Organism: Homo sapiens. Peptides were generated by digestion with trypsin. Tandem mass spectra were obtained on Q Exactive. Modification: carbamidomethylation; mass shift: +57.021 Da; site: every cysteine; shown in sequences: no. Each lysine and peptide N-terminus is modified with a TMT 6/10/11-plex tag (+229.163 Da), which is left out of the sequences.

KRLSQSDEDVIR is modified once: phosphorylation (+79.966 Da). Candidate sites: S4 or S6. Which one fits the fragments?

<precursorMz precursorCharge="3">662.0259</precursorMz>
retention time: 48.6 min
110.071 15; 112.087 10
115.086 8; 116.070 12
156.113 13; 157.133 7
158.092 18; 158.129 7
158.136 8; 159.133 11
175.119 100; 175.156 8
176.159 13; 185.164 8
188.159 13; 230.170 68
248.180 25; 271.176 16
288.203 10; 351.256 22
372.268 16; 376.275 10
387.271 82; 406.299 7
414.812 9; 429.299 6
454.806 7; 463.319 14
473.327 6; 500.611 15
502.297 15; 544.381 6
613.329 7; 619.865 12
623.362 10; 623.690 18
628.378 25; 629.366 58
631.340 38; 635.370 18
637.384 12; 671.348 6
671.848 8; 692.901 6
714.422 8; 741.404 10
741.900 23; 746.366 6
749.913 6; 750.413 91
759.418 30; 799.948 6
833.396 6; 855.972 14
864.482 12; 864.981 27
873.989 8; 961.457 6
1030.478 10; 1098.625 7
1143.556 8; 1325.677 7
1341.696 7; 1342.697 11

What is seen for y(7) at 833.396 and y(8) at 961.457 fits S4 and does not fit S6. S4 is the modified position, so the peptide reads KRLS[+79.9663]QSDEDVIR.

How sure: 99%
Marked peaks: {"y(1)": 175.119, "y(2)": 288.203, "y(3)": 387.271, "y(4)": 502.297, "y(5)": 631.340, "y(6)": 746.366, "y(7)": 833.396, "y(8)": 961.457, "b(2)++": 372.268, "y(1)-NH3": 158.092, "y(2)-NH3": 271.176, "y(5)-H2O": 613.329, "y(9)-H3PO4": 1030.478, "y(10)-H3PO4": 1143.556, "b(4)-H3PO4++": 463.319, "b(7)-H3PO4++": 628.378, "b(8)-H3PO4++": 692.901, "b(9)-H3PO4++": 750.413, "b(10)-H3PO4++": 799.948, "parent-H3PO4+++": 629.366, "immonium R-NH3": 112.087, "tag ion": 230.170}